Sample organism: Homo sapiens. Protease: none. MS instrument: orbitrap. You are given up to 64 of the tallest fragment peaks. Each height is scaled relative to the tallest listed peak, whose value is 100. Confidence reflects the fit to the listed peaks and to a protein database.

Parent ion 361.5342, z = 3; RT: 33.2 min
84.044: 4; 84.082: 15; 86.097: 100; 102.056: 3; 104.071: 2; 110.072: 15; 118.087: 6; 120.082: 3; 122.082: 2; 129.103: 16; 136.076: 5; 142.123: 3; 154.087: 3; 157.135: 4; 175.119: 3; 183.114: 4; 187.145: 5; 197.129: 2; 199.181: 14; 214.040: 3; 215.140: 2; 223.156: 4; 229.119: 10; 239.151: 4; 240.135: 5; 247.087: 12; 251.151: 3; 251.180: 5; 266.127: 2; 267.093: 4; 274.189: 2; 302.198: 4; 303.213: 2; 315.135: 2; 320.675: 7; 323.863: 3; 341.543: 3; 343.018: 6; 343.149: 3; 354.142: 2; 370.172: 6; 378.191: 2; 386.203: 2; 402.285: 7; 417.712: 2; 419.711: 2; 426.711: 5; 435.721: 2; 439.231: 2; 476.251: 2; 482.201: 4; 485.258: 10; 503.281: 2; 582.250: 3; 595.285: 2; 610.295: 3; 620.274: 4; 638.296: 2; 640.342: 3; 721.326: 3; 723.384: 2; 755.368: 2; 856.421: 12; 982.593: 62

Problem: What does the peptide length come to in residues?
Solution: 9 residues.

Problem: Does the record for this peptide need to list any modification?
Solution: No modification to report.

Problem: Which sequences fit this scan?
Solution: ILTDHQKEV (secure, 99%)

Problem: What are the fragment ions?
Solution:
m/z 118.09: y1
m/z 503.28: y4
m/z 640.34: y5
m/z 320.68: y5(2+)
m/z 755.37: y6
m/z 378.19: y6(2+)
m/z 856.42: y7
m/z 485.26: y8(2+)
m/z 229.12: y2-H2O
m/z 419.71: y7-H2O(2+)
m/z 476.25: y8-H2O(2+)
m/z 199.18: a2
m/z 187.15: int LT-CO
m/z 197.13: int LT-H2O
m/z 215.14: int LT
m/z 266.13: int HQ
m/z 354.14: int TDH
m/z 386.20: int QKE
m/z 482.20: int TDHQ
m/z 84.04: immonium E-H2O
m/z 84.08: immonium K-NH3
m/z 86.10: immonium L/I
m/z 102.06: immonium E
m/z 110.07: immonium H

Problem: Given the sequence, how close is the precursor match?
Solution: Calc. m/z 361.5329, error +3.7 ppm.